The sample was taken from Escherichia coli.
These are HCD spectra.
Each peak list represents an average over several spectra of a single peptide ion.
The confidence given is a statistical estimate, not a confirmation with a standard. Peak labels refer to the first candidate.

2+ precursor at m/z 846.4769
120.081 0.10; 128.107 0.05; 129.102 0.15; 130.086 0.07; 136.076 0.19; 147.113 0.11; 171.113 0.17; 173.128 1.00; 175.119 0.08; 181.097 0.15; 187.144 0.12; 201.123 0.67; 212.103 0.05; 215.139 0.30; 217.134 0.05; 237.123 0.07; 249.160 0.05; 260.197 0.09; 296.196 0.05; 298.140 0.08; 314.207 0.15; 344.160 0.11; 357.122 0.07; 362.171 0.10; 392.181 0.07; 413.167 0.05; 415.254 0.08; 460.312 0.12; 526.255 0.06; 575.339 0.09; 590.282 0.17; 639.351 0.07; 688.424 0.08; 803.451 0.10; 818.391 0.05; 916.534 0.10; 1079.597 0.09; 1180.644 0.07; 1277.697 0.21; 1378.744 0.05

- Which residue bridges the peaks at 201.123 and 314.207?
  gap=113.084; residue=leucine or isoleucine (L/I); residue mass=113.084

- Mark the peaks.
  y1-H2O+ = 129.102, y1-NH3+ = 130.086, imm. Y = 136.076, y1+ = 147.113, a2+ = 173.128, int IT-CO = 187.144, b2+ = 201.123, int IT = 215.139, y2+ = 260.197, b3-H2O+ = 296.196, b3+ = 314.207, int PTY-H2O = 344.160, int PTY = 362.171, int YLD = 392.181, b4+ = 415.254, y4+ = 460.312, y5+ = 575.339, int PTYLD = 590.282, y11++ = 639.351, y6+ = 688.424, y7+ = 803.451, y8+ = 916.534, y9+ = 1079.597, y10+ = 1180.644, y11+ = 1277.697, y12+ = 1378.744

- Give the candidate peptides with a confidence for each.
  SIITPTYLDIDSLLK (almost certain)

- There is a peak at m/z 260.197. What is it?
  The peak at m/z 260.197 comes from y2+, that is, the last 2 residues (LK), charge 1+.

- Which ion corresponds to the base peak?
  It is a2+ at m/z 173.128: the first 2 residues (SI), charge 1+, minus CO.

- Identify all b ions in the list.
  b2, b3 and b4.